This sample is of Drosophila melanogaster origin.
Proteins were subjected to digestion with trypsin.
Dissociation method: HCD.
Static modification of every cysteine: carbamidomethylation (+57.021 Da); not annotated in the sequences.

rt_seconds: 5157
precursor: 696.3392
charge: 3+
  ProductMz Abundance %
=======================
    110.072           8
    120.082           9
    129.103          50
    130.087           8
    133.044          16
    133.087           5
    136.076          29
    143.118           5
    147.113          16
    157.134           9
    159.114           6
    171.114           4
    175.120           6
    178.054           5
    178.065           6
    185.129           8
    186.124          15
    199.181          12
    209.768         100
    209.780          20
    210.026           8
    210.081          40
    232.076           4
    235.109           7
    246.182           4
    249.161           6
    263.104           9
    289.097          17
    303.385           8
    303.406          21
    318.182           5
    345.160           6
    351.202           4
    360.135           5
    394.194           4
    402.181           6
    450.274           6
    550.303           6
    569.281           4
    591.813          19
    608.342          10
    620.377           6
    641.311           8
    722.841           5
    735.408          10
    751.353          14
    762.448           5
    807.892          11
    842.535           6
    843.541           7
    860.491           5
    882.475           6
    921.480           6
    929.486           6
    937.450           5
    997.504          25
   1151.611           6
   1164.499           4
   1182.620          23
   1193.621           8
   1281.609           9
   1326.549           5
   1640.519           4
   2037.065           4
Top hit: LACQLGYSGSENEKEVFR (0.99)
Chemical formula: C89H139N25O31S; Error: +8.0 ppm; Bond coverage: 10 of 17; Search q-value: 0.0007; From protein: carboxylesterase (alpha-Est1, Q9VIC3); Protein's organism: Drosophila melanogaster; Order taken from the database: L1-A2, S8-G9, S10-E11, N12-K14, E15-F17
Labelled peaks: 120.082 = imm(F) | 133.044 = imm(C(cam)) | 136.076 = imm(Y) | 157.134 = a2 | 175.120 = y1 | 185.129 = b2 | 345.160 = b3 | 550.303 = y4 | 569.281 = y9++ | 641.311 = y11++ | 722.841 = y12++ | 751.353 = y13++ | 807.892 = y14++ | 921.480 = y7 | 1281.609 = y11